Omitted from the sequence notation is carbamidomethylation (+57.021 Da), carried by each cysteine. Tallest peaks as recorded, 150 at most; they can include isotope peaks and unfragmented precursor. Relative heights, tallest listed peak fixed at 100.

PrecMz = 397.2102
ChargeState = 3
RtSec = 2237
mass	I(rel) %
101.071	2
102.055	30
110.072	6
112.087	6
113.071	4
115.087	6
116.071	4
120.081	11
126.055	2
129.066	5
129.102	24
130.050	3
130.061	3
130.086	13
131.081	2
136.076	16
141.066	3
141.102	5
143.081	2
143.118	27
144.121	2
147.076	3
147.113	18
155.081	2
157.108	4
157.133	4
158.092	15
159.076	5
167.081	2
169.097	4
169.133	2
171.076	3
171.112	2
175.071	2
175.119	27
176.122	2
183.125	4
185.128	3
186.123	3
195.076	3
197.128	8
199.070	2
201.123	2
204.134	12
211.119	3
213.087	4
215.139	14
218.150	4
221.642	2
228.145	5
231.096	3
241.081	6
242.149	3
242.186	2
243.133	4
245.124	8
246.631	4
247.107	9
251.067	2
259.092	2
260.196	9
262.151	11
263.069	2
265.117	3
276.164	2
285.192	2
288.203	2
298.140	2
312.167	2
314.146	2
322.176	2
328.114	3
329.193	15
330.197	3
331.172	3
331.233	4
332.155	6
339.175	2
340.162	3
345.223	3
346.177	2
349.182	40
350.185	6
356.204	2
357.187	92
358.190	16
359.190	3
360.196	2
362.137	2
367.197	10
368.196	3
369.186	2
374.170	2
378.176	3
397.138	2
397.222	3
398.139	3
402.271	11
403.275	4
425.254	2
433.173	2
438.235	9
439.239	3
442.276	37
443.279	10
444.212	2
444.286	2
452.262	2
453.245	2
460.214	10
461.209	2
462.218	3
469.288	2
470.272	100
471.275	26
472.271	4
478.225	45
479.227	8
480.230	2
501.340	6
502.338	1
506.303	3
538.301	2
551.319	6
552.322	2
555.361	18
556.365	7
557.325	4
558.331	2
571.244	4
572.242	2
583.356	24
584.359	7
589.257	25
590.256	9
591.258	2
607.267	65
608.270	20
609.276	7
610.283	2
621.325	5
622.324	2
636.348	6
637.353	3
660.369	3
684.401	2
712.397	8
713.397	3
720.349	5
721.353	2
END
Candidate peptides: {"RAEIIEESSR": "very high, 99%"}
Chemical formula: C48H84N16O19
Monoisotopic mass: 1188.6099 Da
Intensity explained: 65%
Bond coverage: 8 of 9
Source protein: Uncharacterized protein (D9Q98_004762, A0A9D4YXR7)
Protein's organism: Chlorella vulgaris
Assigned peaks:
- b4+, 470.272
- b3+, 357.187
- y5+, 607.267
- y4+, 478.225
- y3+, 349.182
- a4+, 442.276
- imm. E, 102.055
- y1+, 175.119
- b4+ 13C, 471.275
- y5-H2O+, 589.257
- b5+, 583.356
- y5+ 13C, 608.270
- a5+, 555.361
- b3+ 13C, 358.190
- a3+, 329.193
- y1-NH3+, 158.092
- internal EI-CO, 215.139
- y2+, 262.151
- a4+ 13C, 443.279
- y4-H2O+, 460.214
- y5-H2O+ 13C, 590.256
- b6+, 712.397
- y4+ 13C, 479.227
- y2-NH3+, 245.124
- b5+ 13C, 584.359
- y5+ 13C2, 609.276
- a5+ 13C, 556.365
- internal EE-H2O, 241.081
- imm. R-NH3, 112.087
- y3-NH3+, 332.155
- y3+ 13C, 350.185
- b2+, 228.145
- y6+, 720.349
- internal EI, 243.133
- y1-H2O+, 157.108
- y3-H2O+, 331.172
- a3+ 13C, 330.197
- b3-NH3+, 340.162
- b2-NH3+, 211.119
- internal EE-CO, 231.096
- internal SS-CO, 147.076
- b6+ 13C, 713.397
- b3+ 13C2, 359.190
- internal EE, 259.092
- y1+ 13C, 176.122
- y4+ 13C2, 480.230
- b3-H2O+, 339.175
- a6+, 684.401
- y5-H2O+ 13C2, 591.258
- b4-NH3+, 453.245
- internal SS, 175.071
- y5+ 13C3, 610.283
- a4+ 13C2, 444.286
- y6+ 13C, 721.353
- b4-H2O+, 452.262

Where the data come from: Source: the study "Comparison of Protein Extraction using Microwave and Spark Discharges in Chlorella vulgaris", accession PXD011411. The sample was sourced from Chlorella vulgaris. Sample conditions: material: whole cells; treatment: spark discharge; extract: pellet; time: directly processed. Protease: trypsin. Fragmentation: HCD; instrument: Q Exactive.